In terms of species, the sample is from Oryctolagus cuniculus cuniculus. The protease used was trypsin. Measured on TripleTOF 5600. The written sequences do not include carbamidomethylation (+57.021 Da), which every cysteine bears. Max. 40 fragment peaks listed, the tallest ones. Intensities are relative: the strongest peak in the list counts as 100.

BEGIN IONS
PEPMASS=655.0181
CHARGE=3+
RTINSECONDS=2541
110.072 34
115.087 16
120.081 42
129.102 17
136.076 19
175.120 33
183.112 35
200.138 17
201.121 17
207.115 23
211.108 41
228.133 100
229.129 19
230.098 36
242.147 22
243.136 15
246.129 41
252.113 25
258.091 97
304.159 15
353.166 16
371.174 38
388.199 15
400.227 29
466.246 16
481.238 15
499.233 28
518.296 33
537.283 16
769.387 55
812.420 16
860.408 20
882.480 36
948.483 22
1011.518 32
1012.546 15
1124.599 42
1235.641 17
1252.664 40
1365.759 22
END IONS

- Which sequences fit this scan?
  LNIPCLQLEINHTIER - 99%

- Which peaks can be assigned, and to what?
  {"b2": 228.133, "int(PC)": 258.091, "y6": 769.387, "y9": 1124.599, "b2-NH3": 211.108, "y10": 1252.664, "int(IPC)": 371.174, "int(PC-CO)": 230.098, "y7": 882.480, "immonium H": 110.072, "y4": 518.296, "y1": 175.120, "y8": 1011.518, "y3-NH3": 400.227, "int(PCLQ)": 499.233, "int(LQ)": 242.147, "y11": 1365.759, "a2": 200.138, "y10-NH3": 1235.641, "y2": 304.159, "int(HTIE)": 481.238}

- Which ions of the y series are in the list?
  y1, y2, y4, y6, y7, y8, y9, y10 and y11.

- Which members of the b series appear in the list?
  b2.

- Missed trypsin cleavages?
  No, none.